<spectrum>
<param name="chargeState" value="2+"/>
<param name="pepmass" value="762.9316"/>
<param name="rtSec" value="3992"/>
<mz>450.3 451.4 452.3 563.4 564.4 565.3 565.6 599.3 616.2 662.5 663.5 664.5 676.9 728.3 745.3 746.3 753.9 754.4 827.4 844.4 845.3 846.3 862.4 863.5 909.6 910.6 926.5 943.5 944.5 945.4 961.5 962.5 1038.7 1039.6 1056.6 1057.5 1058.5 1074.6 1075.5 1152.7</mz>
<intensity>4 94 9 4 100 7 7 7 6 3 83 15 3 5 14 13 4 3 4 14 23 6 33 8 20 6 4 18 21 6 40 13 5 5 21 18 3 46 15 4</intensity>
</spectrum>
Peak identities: 451.4: y1 | 564.4: y2 | 663.5: y3 | 909.6: y5 | 1038.7: y6 | 1152.7: y7 | 676.9: y9 2+ | 616.2: b6 | 862.4: b8 | 961.5: b9 | 1074.6: b10 | 599.3: b6-NH3 | 745.3: b7-H2O | 844.4: b8-H2O | 845.3: b8-NH3 | 943.5: b9-H2O | 944.5: b9-NH3 | 1056.6: b10-H2O | 753.9: p-H2O 2+ | 452.3: y1 13C | 565.3: y2 13C | 664.5: y3 13C | 846.3: b8-NH3 13C | 863.5: b8 13C | 910.6: y5 13C | 945.4: b9-NH3 13C | 962.5: b9 13C | 1075.5: b10 13C
Candidate: TAAENEFVVLK(+304.21) - 0.99
Mods: a TMTpro tag on K11; Error: -2.2 ppm; Intensity explained: 90%; Bond coverage: 7 of 10; Observed mass: 1523.849 Da; Stretches of unproven order: T1-A2, A3-E4, F7-V8

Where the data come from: The sample comes from Homo sapiens. Recorded for this sample: material: cultured cells; mixed conditions: mesothelioma patient-derived cell lines 7T, 8T, 13T and healthy primary control cells. enzyme=trypsin. These are CID spectra acquired on Orbitrap Fusion Lumos. Fragment tolerance: 0.5 m/z.